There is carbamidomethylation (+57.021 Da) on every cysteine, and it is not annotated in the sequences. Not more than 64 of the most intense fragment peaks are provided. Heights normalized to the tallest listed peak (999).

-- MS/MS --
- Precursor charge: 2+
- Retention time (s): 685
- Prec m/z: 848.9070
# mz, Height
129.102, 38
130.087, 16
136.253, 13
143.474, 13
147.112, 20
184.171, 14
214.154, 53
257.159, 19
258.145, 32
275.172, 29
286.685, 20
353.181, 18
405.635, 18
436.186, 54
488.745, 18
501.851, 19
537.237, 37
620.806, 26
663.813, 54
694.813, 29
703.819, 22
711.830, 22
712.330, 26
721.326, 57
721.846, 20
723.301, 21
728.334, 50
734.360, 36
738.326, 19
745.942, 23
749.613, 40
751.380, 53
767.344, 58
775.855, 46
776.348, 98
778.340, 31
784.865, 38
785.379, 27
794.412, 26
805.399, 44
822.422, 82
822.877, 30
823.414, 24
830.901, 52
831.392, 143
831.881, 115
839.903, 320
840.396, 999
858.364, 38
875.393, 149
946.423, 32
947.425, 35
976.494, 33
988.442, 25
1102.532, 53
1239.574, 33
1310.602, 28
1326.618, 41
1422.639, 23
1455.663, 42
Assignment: QLESHRAPGPSTCQ[+0.9840]K
Probability correct: 35%
Assigned peaks: y1-H2O+ = 129.102, y1-NH3+ = 130.087, y1+ = 147.112, a2+ = 214.154, y2-H2O+ = 258.145, b3-H2O+ = 353.181, y3+ = 436.186, b9++ = 488.745, y4+ = 537.237, y12++ = 663.813, y6+ = 721.326, y13++ = 728.334, b6-NH3+ = 734.360, b6+ = 751.380, b14-NH3++ = 767.344, b14++ = 775.855, y7+ = 778.340, y14++ = 784.865, b7-NH3+ = 805.399, b7+ = 822.422, prec-H2O++ = 839.903, prec-NH3++ = 840.396, y8-NH3+ = 858.364, y8+ = 875.393, y9+ = 946.423, y9+ M+1 = 947.425, b9+ = 976.494, y10+ = 1102.532, y11+ = 1239.574, y12+ = 1326.618, y13+ = 1455.663

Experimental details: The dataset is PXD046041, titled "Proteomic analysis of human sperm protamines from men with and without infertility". The biological material was derived from Homo sapiens. The sample was digested using trypsin. The mass spectrometer was Orbitrap Fusion Lumos.